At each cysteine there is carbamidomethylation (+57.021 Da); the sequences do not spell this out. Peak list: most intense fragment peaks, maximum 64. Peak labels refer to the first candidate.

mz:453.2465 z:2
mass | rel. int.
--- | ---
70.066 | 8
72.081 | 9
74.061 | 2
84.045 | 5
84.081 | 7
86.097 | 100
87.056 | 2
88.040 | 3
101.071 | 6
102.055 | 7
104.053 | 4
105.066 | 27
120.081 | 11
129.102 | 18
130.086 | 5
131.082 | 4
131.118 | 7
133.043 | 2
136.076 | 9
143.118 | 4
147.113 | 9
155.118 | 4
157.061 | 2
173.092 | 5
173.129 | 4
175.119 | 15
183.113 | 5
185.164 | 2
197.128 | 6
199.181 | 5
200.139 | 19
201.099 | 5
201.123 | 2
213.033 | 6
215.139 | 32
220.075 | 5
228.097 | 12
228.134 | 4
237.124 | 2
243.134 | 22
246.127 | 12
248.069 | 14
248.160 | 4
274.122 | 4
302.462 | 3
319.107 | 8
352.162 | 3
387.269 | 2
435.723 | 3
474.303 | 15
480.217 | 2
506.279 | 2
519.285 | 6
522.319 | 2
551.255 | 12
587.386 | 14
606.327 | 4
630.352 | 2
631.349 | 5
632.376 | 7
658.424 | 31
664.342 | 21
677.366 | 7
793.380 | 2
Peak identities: 175.119 -> y1 +R | 387.269 -> y3 +IV | 474.303 -> y4 +S | 587.386 -> y5 +L | 658.424 -> y6 +A | 248.069 -> b2 +SC | 319.107 -> b3 +A | 220.075 -> a2 | 72.081 -> imm(V) | 86.097 -> imm(L/I) | 133.043 -> imm(C(cam))
Call: SCALSIVR (prob. 99%)
Mods: only the fixed ones
Elemental formula: C37H68N12O12S
Monoisotopic mass: 904.4800 Da
Precursor mass error: -1.8 ppm
Bonds covered: 5 of 7
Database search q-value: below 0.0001
Neutral mass: 904.478 Da

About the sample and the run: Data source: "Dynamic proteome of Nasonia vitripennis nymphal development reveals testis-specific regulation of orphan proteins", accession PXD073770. Sample source (organism): Nasonia vitripennis. The proteins were cleaved with trypsin. Source instrument: Q Exactive HF.